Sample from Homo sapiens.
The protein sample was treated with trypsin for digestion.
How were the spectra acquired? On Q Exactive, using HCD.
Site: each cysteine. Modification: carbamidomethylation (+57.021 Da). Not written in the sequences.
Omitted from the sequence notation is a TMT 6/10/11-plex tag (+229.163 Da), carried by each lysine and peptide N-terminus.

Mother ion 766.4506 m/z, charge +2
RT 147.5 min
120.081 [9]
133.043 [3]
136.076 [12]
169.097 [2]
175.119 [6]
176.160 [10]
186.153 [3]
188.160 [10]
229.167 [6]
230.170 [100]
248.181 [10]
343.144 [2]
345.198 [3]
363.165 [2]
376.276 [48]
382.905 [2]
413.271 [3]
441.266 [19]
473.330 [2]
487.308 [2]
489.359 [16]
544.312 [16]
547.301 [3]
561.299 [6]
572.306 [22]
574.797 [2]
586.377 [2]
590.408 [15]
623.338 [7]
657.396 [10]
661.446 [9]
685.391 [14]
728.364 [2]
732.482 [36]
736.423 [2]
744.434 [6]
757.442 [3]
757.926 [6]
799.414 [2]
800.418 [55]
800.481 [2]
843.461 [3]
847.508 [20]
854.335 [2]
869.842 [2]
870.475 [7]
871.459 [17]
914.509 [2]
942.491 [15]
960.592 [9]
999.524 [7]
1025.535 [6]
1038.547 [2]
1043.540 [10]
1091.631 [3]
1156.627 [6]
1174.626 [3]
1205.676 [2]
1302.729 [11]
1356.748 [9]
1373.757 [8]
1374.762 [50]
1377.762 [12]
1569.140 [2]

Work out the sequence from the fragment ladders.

The neutral mass calculated from the precursor m/z 766.4506 and charge 2+ is 1530.887 Da.

y ladder as read from the C-terminus, with water plus a proton (19.018) as the base:
y1 376.276: +357.258 = K(+229.16)
y2 489.359: +113.083 = L/I
y3 590.408: +101.049 = T
y4 661.446: +71.038 = A
y5 732.482: +71.036 = A
y6 847.508: +115.026 = D
y7 960.592: +113.084 = L/I
y8 1091.631: +131.039 = M
y9 1205.676: +114.045 = N
From: last y ion; to: whole peptide (MH+); difference: 326.22 = P with the terminal +229.16

From a start of one proton (1.007), the b ions read from the N-terminal end:
b2 441.266: +440.259 = a gap, perhaps N + P, after taking off the terminal +229.16
b3 572.306: +131.040 = M
b4 685.391: +113.085 = L/I
b5 800.418: +115.027 = D
b6 871.459: +71.041 = A
b7 942.491: +71.032 = A
b8 1043.540: +101.049 = T
b9 1156.627: +113.087 = L/I
Step from the last b ion to MH+ less water: 357.26 = K(+229.16)

The matched peptide is PNMIDAATLK, calculated mass 1530.885 Da. The mass differences alone cannot distinguish L from I.

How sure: firm, 99%
Explained peaks: 230.170 is cleaved tag; 376.276 is y1; 413.271 is a2; 441.266 is b2; 489.359 is y2; 544.312 is a3; 572.306 is b3; 590.408 is y3; 657.396 is a4; 661.446 is y4; 685.391 is b4; 732.482 is y5; 757.442 is p-H2O++; 800.418 is b5; 843.461 is a6; 847.508 is y6; 871.459 is b6; 942.491 is b7; 960.592 is y7; 1025.535 is b8-H2O; 1043.540 is b8; 1091.631 is y8; 1156.627 is b9; 1205.676 is y9